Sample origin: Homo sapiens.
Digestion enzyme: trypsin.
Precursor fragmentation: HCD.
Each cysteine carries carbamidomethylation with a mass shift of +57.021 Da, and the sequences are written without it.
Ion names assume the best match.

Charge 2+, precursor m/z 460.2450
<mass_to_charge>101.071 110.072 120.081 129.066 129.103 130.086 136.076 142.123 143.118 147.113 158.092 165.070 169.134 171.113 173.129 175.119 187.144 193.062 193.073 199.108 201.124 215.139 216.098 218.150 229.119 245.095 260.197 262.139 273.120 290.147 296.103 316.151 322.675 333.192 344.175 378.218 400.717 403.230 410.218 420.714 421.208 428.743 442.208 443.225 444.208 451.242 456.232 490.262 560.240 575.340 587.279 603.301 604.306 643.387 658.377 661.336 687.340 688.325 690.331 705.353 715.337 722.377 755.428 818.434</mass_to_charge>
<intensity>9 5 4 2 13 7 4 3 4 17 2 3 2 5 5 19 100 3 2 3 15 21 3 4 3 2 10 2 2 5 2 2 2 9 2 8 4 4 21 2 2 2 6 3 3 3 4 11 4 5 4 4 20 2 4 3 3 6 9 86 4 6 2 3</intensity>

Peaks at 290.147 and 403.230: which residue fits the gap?
The residue mass of leucine or isoleucine (L/I) is 113.084, which matches the gap of 113.083.

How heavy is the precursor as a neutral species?
Multiplying (m/z − 1.00728) by 2 gives a neutral mass of 918.475 Da.

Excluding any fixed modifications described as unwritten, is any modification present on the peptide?
Modifications to report: none.

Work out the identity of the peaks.
y1 +R = 175.119, y2 +D = 290.147, y3 +L = 403.230, y4 +S = 490.262, y5 +N = 604.306, y6 +T = 705.353, y7 +L = 818.434, b2 +TL = 215.139, y1-NH3 = 158.092, y2-NH3 = 273.120, y5-NH3 = 587.279, y6-H2O = 687.340, y6-NH3 = 688.325, y6-H2O++ = 344.175, y7-H2O++ = 400.717, a2 = 187.144, p-H2O++ = 451.242, int SL-CO = 173.129, int SL = 201.124, int TN = 216.098

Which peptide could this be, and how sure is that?
TLTNSLDR (near certain, 99%)
Probably mixed in: DLSFGHSR [z=2] - b2 = 229.119, b3 = 316.151, y4 = 456.232, y5 = 603.301, y6 = 690.331